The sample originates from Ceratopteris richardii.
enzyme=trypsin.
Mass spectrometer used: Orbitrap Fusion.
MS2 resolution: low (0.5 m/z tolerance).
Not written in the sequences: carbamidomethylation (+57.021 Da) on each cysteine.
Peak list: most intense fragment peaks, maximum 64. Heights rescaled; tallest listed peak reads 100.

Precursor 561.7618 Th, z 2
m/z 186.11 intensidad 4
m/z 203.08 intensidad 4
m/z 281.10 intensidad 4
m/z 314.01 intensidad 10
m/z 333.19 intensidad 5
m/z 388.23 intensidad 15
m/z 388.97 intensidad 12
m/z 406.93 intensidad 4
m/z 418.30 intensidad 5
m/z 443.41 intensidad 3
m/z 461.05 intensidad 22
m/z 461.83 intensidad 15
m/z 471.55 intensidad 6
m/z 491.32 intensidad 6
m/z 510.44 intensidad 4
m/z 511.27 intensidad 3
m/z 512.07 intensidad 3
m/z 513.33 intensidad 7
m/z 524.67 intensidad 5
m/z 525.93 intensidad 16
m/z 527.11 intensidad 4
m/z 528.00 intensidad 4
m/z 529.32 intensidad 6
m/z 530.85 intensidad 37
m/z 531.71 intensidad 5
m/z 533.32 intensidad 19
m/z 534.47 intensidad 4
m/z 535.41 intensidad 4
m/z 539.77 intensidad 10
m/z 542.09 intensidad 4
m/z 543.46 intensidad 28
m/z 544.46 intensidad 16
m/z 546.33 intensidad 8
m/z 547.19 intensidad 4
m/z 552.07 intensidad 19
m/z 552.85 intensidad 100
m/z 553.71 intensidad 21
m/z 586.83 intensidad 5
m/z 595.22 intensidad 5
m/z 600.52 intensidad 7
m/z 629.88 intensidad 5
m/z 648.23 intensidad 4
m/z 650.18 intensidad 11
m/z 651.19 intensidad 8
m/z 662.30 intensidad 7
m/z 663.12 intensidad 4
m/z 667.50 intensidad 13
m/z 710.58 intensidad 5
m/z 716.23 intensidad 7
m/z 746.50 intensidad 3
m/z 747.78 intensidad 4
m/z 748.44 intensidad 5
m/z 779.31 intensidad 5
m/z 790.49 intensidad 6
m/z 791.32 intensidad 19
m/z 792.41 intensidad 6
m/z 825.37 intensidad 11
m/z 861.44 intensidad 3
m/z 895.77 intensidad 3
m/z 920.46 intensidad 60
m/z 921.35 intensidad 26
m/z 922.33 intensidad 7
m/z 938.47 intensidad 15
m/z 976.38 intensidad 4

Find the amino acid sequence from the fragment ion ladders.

The precursor appears at m/z 561.7618 with charge 2+; its neutral mass is 1121.509 Da.

y ladder, read from the C-terminal end, beginning with water plus a proton (19.018):
y ion 333.19: +314.17 = a gap that may be K/Q + W (this step gives no order)
y ion 533.32: +200.13 = a gap that may be A + E, or L/I + S, or T + V (this step gives no order)
y ion 662.30: +128.98 = E
y ion 791.32: +129.02 = E
y ion 920.46: +129.14 = E
Spacing between the final y ion and MH+: 202.06 = a gap that may be A + M, or D + S, or T + T (this step gives no order)

b series, read from the N-terminus, beginning at a proton (1.007):
b2 203.08: +202.07 = a gap that may be A + M, or D + S, or T + T (this step gives no order)
b4 461.05: +257.97 = perhaps E + E
b ion 790.49: +329.44 = an unread stretch
b ion 976.38: +185.89 = a gap that may be W, or A + D, or E + G, or S + V (this step gives no order)
Beyond the last b ion, up to the whole peptide (MH+, less water): 128.13 = K/Q

These steps get as far as [gap 202.07]EEE[gap 200.13][gap 185.89](K/Q), leaving the gaps open.

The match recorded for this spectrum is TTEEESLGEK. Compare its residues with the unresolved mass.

TT weighs 202.095, for the gap of 202.07.
SL weighs 200.116, for the gap of 200.13.
GE weighs 186.064, for the gap of 185.89.
The peptide's calculated mass is 1121.509 Da.

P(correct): 99%
Ion assignments: 203.08 [b2] | 314.01 [b3-H2O] | 333.19 [y3] | 461.05 [b4] | 533.32 [y5] | 534.47 [y5 iso1] | 552.85 [p-H2O^2+] | 662.30 [y6] | 790.49 [b7] | 791.32 [y7] | 792.41 [y7 iso1] | 920.46 [y8] | 921.35 [y8 iso1] | 976.38 [b9]